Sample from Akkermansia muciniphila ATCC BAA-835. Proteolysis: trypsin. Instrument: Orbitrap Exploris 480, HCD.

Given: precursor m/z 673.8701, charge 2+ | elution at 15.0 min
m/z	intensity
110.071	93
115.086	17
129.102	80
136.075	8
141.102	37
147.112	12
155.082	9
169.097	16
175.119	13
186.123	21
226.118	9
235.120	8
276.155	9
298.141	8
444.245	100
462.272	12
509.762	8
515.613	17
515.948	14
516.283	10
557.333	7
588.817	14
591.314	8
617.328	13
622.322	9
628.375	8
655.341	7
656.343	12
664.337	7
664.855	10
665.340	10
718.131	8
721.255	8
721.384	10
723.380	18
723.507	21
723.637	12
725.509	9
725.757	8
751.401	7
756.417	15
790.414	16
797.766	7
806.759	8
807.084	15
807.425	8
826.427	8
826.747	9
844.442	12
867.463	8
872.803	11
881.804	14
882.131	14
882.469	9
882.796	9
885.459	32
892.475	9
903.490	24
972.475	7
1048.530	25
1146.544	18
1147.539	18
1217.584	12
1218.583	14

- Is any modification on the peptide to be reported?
  None to report.

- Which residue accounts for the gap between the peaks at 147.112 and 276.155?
  A residue mass of 129.043, that of glutamate (E), matches the observed gap of 129.043.

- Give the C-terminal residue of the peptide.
  Lysine, i.e. K.

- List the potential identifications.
  LGKYEQAIPAEK (prob. 0.99)

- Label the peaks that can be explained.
    147.11 y1 +K
  276.16 y2 +E
  444.25 y4 +PA
  557.33 y5 +I
  628.38 y6 +A
  756.42 y7 +Q
  885.46 y8 +E
  1048.53 y9 +Y
  588.82 y10(2+) +K
  617.33 y11(2+) +G
  462.27 b4
  591.31 b5 +E
  790.41 b7 +QA
  903.49 b8 +I
  129.10 y1-H2O
  867.46 y8-H2O
  664.86 parent-H2O(2+)
  298.14 PAE internal
  136.08 imm. Y

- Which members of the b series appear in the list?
  b4, b5, b7 and b8.

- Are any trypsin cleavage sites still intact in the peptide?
  1; cleavage was missed after K3.

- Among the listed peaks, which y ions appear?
  y1, y2, y4, y5, y6, y7, y8, y9, y10 and y11.